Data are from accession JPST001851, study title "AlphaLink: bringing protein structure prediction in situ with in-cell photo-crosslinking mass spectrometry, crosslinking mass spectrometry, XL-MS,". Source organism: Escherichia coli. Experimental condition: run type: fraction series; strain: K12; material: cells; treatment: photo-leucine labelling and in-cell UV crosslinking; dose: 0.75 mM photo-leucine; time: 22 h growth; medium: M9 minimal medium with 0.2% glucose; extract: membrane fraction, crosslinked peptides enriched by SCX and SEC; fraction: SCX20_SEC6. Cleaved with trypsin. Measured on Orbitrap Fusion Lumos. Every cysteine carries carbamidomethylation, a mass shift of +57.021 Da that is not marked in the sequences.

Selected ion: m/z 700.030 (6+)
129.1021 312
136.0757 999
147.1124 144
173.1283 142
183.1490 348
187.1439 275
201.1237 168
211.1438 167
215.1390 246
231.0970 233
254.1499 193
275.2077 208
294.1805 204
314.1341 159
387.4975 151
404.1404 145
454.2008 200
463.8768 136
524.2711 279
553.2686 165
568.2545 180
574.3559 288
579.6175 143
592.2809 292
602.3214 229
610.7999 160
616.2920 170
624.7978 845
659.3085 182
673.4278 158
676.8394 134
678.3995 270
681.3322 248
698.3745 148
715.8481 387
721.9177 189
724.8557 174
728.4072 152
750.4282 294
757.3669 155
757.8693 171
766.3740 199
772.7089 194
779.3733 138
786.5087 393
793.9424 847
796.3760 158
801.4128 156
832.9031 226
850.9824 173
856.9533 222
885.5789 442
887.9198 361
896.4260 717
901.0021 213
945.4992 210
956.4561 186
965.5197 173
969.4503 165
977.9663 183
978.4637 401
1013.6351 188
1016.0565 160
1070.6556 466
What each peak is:
| m/z | ion |
|---|---|
| 147.11 | y1 +K |
| 275.21 | y2 +K |
| 574.36 | y5 +DAI |
| 673.43 | y6 +V |
| 786.51 | y7 +L |
| 885.58 | y8 +V |
| 1013.64 | y9 +Q |
| 1070.66 | y10 +G |
| 678.40 | y13^2 +GDL |
| 721.92 | y14^2 +S |
| 750.43 | y15^2 +G |
| 793.94 | y16^2 +S |
| 901.00 | y18^2 +TL |
| 965.52 | y19^2 +E |
| 1016.06 | y20^2 +T |
| 945.50 | y28^3 |
| 201.12 | b2 +IS |
| 624.80 | b11^2 |
| 681.33 | b12^2 +L |
| 724.86 | b13^2 +S |
| 896.43 | b17^2 |
| 977.97 | b18^2 +Y |
| 129.10 | y1-18 |
| 715.85 | b13-18^2 |
| 766.37 | b14-18^2 |
| 887.92 | b17-17^2 |
| 969.45 | b18-17^2 |
| 173.13 | a2 |
| 183.15 | int. PI-28 |
| 187.14 | int. LT-28 |
| 211.14 | int. PI |
| 215.14 | int. LT |
| 231.10 | int. ET |
| 136.08 | imm(Y) |
| 978.46 | b18^2 M+1 |
Sequence: ISEETHHALTELSTNAGYPITETLSGSGDLGQVLVDAIKK
Probability correct: 99%
Lower-ranked matches: n/a
Modifications: none
Share of listed intensity explained: 68%
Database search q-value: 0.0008
Source protein: Universal stress protein A (uspA, P0AED2)
Position in protein: 62-101
Taxon: Escherichia coli
Order not shown by the fragments: I1-S2, E3-E11, T14-G17, P19-I20, T23-L24, G28-L30, D36-I38